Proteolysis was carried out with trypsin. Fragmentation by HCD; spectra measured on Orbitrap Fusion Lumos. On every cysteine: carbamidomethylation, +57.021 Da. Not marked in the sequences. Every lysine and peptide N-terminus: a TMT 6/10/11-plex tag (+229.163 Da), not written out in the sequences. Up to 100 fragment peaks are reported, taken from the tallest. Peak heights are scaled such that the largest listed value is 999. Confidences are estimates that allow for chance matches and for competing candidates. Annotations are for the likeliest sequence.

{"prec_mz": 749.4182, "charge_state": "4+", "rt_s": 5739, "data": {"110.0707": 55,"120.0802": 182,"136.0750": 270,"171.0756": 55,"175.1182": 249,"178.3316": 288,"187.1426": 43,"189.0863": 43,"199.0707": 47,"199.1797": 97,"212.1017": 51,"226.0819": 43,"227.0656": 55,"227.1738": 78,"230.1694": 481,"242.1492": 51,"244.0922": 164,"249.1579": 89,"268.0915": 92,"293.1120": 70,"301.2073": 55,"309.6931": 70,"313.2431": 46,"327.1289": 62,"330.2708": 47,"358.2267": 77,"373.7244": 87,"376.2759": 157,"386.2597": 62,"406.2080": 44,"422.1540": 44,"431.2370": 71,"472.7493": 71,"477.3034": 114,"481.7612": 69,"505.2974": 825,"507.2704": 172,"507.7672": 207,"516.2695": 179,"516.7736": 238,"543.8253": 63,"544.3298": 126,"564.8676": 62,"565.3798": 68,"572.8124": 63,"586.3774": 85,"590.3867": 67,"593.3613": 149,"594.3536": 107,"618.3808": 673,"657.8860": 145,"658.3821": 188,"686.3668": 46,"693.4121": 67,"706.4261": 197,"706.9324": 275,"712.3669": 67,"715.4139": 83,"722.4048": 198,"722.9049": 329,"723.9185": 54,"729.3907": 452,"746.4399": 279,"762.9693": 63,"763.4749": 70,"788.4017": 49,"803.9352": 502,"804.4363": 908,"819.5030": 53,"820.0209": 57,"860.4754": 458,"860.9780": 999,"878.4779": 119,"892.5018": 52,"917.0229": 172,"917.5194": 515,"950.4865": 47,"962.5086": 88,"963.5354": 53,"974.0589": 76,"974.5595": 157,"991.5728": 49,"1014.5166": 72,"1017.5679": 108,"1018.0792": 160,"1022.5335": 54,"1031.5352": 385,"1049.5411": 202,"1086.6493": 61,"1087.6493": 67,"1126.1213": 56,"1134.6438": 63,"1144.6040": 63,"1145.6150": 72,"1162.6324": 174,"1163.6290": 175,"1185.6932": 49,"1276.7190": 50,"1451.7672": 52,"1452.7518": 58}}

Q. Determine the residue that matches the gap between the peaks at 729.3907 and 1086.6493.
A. That is a gap of 357.2586, so it matches lysine (K) with a TMT 6/10/11-plex tag (residue mass 357.2579).

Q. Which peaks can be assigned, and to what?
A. 175.1182 is y1, 729.3907 is y6, 1086.6493 is y7, 543.8253 is y7++, 593.3613 is y8++, 657.8860 is y9++, 722.4048 is y10++, 803.9352 is y11++, 860.4754 is y12++, 917.0229 is y13++, 301.2073 is b1, 358.2267 is b2, 505.2974 is b3, 618.3808 is b4, 746.4399 is b5, 962.5086 is b7, 1049.5411 is b8, 1162.6324 is b9, 712.3669 is y6-NH3, 1031.5352 is b8-H2O, 1144.6040 is b9-H2O, 1145.6150 is b9-NH3, 477.3034 is a3, 590.3867 is a4, 422.1540 is internal YEE, 586.3774 is internal EVK, 715.4139 is internal EEVK, 120.0802 is imm. F, 136.0750 is imm. Y, 230.1694 is cleaved tag, 658.3821 is y9++ isotope, 722.9049 is y10++ isotope, 804.4363 is y11++ isotope, 1087.6493 is y7 isotope, 1163.6290 is b9 isotope

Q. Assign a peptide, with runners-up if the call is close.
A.
1) AGFIQDTSLILYEEVKPNLTER | 99%

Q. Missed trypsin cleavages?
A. No, none.

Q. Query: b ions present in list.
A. b1, b2, b3, b4, b5, b7, b8 and b9.

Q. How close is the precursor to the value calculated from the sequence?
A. By calculation the m/z is 749.4193, which means an error of -1.4 ppm.

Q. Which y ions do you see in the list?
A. y1, y6, y7, y8, y9, y10, y11, y12 and y13.